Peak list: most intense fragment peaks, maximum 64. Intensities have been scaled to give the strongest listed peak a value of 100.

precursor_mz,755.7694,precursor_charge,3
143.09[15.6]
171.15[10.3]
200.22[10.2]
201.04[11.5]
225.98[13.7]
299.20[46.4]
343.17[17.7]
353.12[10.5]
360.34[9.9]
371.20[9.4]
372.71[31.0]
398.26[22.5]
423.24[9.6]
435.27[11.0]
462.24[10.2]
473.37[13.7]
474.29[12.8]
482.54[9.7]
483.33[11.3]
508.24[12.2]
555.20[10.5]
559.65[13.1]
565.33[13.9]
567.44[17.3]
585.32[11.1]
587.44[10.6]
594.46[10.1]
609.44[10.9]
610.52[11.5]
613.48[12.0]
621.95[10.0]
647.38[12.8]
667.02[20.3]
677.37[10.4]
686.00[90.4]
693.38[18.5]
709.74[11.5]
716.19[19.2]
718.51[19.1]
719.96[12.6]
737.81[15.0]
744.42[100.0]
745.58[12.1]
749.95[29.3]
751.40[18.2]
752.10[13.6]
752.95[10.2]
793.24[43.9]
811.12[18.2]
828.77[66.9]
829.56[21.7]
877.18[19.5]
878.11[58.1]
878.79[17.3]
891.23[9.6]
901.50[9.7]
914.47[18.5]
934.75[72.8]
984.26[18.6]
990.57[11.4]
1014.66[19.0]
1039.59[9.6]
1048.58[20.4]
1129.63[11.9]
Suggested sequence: GIQVLVATLGALDGQIKDLQGR
Confidence in the match: 99%
Modified residues: none; Molecular formula: C99H173N29O31; Calculated monoisotopic mass: 2264.2852 Da; Intensity explained: 49%
Fragment matches: 143.09 [a2], 171.15 [b2], 299.20 [b3], 343.17 [y3-NH3], 360.34 [y3], 398.26 [b4], 473.37 [y4], 483.33 [a5], 565.33 [y10++], 610.52 [b6], 621.95 [y11++], 686.00 [y13++], 749.95 [precursor-H2O+++], 793.24 [y15++], 828.77 [y16++], 829.56 [y7], 878.11 [y17++], 934.75 [y18++], 984.26 [y19++], 1014.66 [y9], 1048.58 [y20++], 1129.63 [y10]

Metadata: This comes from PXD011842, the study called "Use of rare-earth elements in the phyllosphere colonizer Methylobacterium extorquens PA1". Sample: Methylorubrum extorquens PA1. Sample conditions: strain: PA1; material: bacterial cells. Enzyme used for proteolysis: trypsin. Fragmentation: HCD; instrument: Orbitrap Fusion. Low-resolution MS/MS; allow 0.5 m/z on fragment masses.